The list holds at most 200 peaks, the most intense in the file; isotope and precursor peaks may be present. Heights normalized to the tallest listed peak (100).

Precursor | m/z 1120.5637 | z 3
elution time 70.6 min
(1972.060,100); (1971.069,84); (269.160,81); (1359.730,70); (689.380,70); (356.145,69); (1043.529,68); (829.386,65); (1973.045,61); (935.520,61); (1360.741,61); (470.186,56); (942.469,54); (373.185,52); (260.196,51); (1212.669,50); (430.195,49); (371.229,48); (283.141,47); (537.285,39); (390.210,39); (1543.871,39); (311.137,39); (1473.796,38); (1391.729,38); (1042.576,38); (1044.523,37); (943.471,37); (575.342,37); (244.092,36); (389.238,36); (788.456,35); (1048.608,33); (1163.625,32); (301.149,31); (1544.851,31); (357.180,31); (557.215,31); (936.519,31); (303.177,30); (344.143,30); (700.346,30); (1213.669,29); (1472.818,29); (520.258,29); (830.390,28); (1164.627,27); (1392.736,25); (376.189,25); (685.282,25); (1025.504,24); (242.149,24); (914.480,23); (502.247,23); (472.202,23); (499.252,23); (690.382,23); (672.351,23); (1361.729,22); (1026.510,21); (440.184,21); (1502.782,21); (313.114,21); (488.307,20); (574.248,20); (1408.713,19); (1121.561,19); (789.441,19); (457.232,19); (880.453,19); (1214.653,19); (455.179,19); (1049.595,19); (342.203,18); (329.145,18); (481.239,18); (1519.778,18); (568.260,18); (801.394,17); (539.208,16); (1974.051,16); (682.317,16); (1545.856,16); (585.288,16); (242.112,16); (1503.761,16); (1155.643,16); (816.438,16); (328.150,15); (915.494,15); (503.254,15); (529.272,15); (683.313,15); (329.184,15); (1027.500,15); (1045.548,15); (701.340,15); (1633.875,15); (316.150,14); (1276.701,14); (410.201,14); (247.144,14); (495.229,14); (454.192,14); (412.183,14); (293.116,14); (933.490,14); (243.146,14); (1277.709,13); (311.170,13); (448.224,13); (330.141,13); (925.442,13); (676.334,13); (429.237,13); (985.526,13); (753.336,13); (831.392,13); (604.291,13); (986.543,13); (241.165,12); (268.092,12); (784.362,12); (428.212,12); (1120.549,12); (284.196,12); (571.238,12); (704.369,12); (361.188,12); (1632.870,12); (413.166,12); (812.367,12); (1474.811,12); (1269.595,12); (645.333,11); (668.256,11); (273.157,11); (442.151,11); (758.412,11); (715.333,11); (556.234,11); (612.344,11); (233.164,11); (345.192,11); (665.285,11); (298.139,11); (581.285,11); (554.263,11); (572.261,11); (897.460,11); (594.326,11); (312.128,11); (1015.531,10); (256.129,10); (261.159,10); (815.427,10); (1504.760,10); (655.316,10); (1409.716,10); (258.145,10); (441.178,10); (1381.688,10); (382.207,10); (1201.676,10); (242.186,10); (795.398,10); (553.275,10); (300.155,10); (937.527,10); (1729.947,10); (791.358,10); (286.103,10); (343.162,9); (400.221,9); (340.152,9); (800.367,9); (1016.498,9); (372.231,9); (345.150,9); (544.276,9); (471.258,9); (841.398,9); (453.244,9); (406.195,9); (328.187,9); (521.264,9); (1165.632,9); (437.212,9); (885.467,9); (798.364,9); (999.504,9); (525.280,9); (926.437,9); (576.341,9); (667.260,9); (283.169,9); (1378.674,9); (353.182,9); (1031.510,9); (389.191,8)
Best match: (+57.02)-FGKFYEITPEENSQLQDLDIFVNSVEIK (low); else FGK(+57.02)FYEITPEENSQLQDLDIFVNSVEIK (very low)
Same sequence; the site is what is uncertain.
Neutral mass: 3358.669 Da
Interpreted peaks, assuming the first: 242.19 y_2-H2O+, 260.20 y_2+, 283.14 int VNS-H2O, 298.14 int SVE-H2O, 301.15 int VNS, 312.13 int NSQ-H2O, 316.15 int SVE, 328.15 int TPE, 330.14 int NSQ, 342.20 int LDI, 344.14 int DLD, 345.15 int DLD isotope, 345.19 y_6++, 356.15 int PEE, 361.19 int FVN, 371.23 y_3-H2O+, 372.23 y_3-H2O+ isotope, 373.19 b_3-NH3+, 376.19 int DIF, 389.24 y_3+, 390.21 b_3+, 400.22 int VNSV, 406.20 b_6-H2O++, 430.20 int NSVE, 440.18 int FYE, 470.19 int PEEN, 472.20 int QDLD, 488.31 y_4+, 520.26 b_4-NH3+, 521.26 b_4-NH3+ isotope, 537.29 b_4+, 557.22 int PEENS, 575.34 y_5+, 576.34 y_5+ isotope, 672.35 y_6-NH3+, 685.28 int PEENSQ, 689.38 y_6+, 690.38 y_6+ isotope, 700.35 b_5+, 788.46 y_7+, 791.36 b_13-H2O++, 800.37 b_13++, 801.39 a_6+, 812.37 b_6-NH3+, 829.39 b_6+, 830.39 b_6+ isotope, 831.39 b_6+ 2nd isotope, 914.48 a_7+, 925.44 b_7-NH3+, 926.44 b_7-NH3+ isotope, 935.52 y_8+, 936.52 y_8+ isotope, 937.53 y_8+ 2nd isotope, 942.47 b_7+, 943.47 b_7+ isotope, 1025.50 b_8-H2O+, 1026.51 b_8-H2O+ isotope, 1043.53 b_8+, 1044.52 b_8+ isotope, 1048.61 y_9+, 1163.63 y_10+, 1164.63 y_10+ isotope, 1165.63 y_10+ 2nd isotope, 1269.60 b_10+, 1276.70 y_11+, 1277.71 y_11+ isotope, 1391.73 y_12+, 1392.74 y_12+ isotope, 1502.78 y_13-NH3+, 1519.78 y_13+, 1632.87 y_14+, 1633.88 y_14+ isotope

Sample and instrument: Proteins were subjected to digestion with trypsin. Fragmentation used: HCD.